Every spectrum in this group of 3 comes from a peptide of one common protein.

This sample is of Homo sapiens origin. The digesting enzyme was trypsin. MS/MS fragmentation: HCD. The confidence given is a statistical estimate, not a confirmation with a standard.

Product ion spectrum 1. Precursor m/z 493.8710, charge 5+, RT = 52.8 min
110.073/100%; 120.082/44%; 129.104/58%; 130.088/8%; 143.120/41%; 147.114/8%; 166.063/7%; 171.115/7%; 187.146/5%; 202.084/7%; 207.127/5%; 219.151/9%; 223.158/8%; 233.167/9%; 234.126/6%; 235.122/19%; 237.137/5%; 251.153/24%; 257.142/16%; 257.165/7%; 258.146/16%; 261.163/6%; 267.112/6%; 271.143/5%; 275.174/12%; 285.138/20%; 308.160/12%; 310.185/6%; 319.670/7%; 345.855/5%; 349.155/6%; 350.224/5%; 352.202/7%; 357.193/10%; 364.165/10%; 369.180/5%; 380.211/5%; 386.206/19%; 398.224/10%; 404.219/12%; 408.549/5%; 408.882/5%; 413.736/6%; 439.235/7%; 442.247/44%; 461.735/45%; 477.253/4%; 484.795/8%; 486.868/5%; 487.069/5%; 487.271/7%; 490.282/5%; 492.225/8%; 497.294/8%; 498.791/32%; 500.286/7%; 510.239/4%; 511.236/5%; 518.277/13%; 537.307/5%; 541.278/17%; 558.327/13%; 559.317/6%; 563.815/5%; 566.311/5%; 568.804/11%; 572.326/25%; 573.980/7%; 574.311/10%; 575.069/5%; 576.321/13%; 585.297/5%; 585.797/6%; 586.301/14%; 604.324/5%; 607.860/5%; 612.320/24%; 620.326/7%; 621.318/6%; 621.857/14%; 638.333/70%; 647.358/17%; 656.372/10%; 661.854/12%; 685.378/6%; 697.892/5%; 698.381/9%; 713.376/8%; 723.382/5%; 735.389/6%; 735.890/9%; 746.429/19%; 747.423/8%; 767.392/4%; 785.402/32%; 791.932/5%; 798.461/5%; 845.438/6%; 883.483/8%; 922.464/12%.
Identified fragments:
- 147.11: y1 +K
- 275.17: y2 +Q
- 404.22: y3 +E
- 541.28: y4 +H
- 271.14: y4++
- 638.33: y5 +P
- 319.67: y5++
- 785.40: y6 +F
- 922.46: y7 +H
- 461.74: y7++
- 308.16: y7+++
- 518.28: y8++ +L
- 345.86: y8+++
- 568.80: y9++ +T
- 612.32: y10++ +S
- 408.55: y10+++
- 661.85: y11++ +V
- 735.39: y12++ +F
- 791.93: y13++ +L
- 573.98: y14+++ +H
- 171.12: b2 +GL
- 500.29: b5 +KSN
- 647.36: b6 +F
- 746.43: b7 +V
- 883.48: b8 +H
- 442.25: b8++
- 498.79: b9++ +L
- 572.33: b10++ +F
- 621.86: b11++ +V
- 129.10: y1-H2O
- 130.09: y1-NH3
- 257.17: y2-H2O
- 258.15: y2-NH3
- 386.21: y3-H2O
- 620.33: y5-H2O
- 767.39: y6-H2O
- 490.28: b9-NH3++
- 563.82: b10-NH3++
- 656.37: b12-H2O++
- 143.12: a2
- 202.08: int. SN
- 207.13: int. PH-CO
- 223.16: int. HL-CO
- 233.17: int. LF-CO
- 235.12: int. PH
- 237.14: int. VH
- 251.15: int. HL
- 257.14: int. HF-CO
- 261.16: int. LF
- 267.11: int. HE
- 285.14: int. HF
- 349.16: int. SNF
- 350.22: int. VHL
- 352.20: int. TLH
- 364.17: int. PHE
- 398.22: int. HLF
- 439.24: int. STLH
- 477.25: int. KSNF
- 492.23: int. PHEQ
- 497.29: int. FVHL
- 511.24: int. FPHE
- 110.07: Imm-H
- 120.08: Imm-F
- 408.88: y10+++ isotope
- 574.31: y14+++ isotope
- 735.89: y12++ isotope
Candidate: GLKSNFVHLFVSTLHFPHEQK
Certainty: very strong, 99%

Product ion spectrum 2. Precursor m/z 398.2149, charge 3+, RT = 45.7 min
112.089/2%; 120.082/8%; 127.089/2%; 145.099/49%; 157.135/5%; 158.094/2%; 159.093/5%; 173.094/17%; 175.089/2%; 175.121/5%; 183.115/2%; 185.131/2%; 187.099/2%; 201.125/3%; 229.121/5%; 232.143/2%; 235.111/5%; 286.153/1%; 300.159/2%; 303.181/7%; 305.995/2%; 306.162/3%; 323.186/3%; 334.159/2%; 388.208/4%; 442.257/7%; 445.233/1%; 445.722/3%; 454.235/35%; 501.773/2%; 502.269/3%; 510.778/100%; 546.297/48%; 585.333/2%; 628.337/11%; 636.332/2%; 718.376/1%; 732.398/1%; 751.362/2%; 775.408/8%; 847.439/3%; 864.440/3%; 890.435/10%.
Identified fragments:
- 175.12: y1 +R
- 232.14: y2 +G
- 303.18: y3 +A
- 323.19: y5++ +WR
- 454.24: y7++ +DF
- 510.78: y8++ +L
- 546.30: y9++ +A
- 173.09: b2 +TA
- 158.09: y1-NH3
- 286.15: y3-NH3
- 442.26: y4-NH3
- 628.34: y5-NH3
- 775.41: y6-NH3
- 388.21: y6-NH3++
- 890.44: y7-NH3
- 445.23: y7-H2O++
- 445.72: y7-NH3++
- 501.77: y8-H2O++
- 502.27: y8-NH3++
- 145.10: a2
- 157.14: int. AL-CO
- 185.13: int. AL
- 201.13: int. LD-CO
- 229.12: int. LD
- 300.16: int. ALD
- 306.16: int. FW-CO
- 334.16: int. FW
- 112.09: Imm-R-NH3
- 120.08: Imm-F
- 159.09: Imm-W
Candidate: TALDFWRAGR
Certainty: very strong, 99%

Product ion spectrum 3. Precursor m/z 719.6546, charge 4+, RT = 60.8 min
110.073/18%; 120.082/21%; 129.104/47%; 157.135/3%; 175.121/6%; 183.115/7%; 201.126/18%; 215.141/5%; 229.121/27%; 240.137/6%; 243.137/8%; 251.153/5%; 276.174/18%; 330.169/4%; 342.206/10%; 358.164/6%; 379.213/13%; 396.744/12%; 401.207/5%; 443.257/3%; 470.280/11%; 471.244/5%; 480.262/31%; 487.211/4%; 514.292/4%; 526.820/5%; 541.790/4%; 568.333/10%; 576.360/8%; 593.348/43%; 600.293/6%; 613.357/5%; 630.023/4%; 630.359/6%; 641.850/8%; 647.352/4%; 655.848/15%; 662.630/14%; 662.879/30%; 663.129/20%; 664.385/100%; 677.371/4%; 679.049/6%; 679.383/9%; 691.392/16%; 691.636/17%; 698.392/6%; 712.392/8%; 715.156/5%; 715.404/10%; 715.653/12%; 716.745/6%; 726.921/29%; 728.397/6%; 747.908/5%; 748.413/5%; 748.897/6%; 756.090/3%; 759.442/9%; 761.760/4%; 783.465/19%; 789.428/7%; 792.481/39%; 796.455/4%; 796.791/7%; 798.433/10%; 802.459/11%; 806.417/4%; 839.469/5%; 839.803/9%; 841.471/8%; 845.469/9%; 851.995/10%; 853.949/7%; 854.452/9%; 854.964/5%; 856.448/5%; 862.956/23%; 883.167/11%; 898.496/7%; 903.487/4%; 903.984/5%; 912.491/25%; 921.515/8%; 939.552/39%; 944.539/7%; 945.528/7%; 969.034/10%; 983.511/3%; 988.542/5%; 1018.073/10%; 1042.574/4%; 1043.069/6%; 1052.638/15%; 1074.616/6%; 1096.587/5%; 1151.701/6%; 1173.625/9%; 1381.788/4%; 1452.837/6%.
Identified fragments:
- 175.12: y1 +R
- 379.21: y3 +GF
- 480.26: y4 +T
- 593.35: y5 +L
- 664.39: y6 +A
- 792.48: y7 +K
- 396.74: y7++
- 939.55: y8 +F
- 470.28: y8++
- 1052.64: y9 +I
- 526.82: y9++
- 1151.70: y10 +V
- 576.36: y10++
- 1381.79: y12 +TE
- 1452.84: y13 +A
- 726.92: y13++
- 783.47: y14++ +L
- 852.00: y15++ +H
- 568.33: y15+++
- 944.54: y17++ +GQ
- 630.02: y17+++
- 1018.07: y18++ +F
- 679.05: y18+++
- 1074.62: y19++ +L
- 716.75: y19+++
- 759.44: y20+++ +K
- 802.46: y21+++ +E
- 845.47: y22+++ +E
- 883.17: y23+++ +L
- 662.63: y23++++
- 921.52: y24+++ +D
- 229.12: b2 +LD
- 342.21: b3 +L
- 600.29: b5 +EE
- 728.40: b6 +K
- 841.47: b7 +L
- 988.54: b8 +F
- 1173.63: b10 +GQ
- 655.85: b11++ +H
- 712.39: b12++ +L
- 747.91: b13++ +A
- 798.43: b14++ +T
- 862.96: b15++ +E
- 912.49: b16++ +V
- 969.03: b17++ +I
- 1042.57: b18++ +F
- 761.76: b20+++ +KA
- 647.35: y6-NH3
- 789.43: b14-H2O++
- 853.95: b15-H2O++
- 903.49: b16-H2O++
- 903.98: b16-NH3++
- 201.13: a2
- 715.16: p-H2O++++
- 715.40: p-NH3++++
- 215.14: int. LT
- 243.14: int. LE
- 251.15: int. HL
- 276.17: int. FK
- 330.17: int. TEV
- 358.16: int. DLE
- 401.21: int. ATEV
- 443.26: int. TEVI
- 487.21: int. DLEE
- 110.07: Imm-H
- 120.08: Imm-F
- 630.36: y17+++ isotope
- 662.88: y23++++ isotope
- 663.13: y23++++ 2nd isotope
- 679.38: y18+++ isotope
- 715.65: p-NH3++++ isotope
- 748.41: b13++ isotope
- 854.45: b15-H2O++ isotope
- 1043.07: b18++ isotope
Candidate: LDLEEKLFGQHLATEVIFKALTGFR
Certainty: very strong, 99%

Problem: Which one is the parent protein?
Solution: Torsin-1B (TOR1B, O14657).

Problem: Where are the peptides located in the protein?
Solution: LDLEEKLFGQHLATEVIFKALTGFR (70-94), GLKSNFVHLFVSTLHFPHEQK (130-150), TALDFWRAGR (224-233).

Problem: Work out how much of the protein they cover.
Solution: That is 56 of 336 residues, so 17%.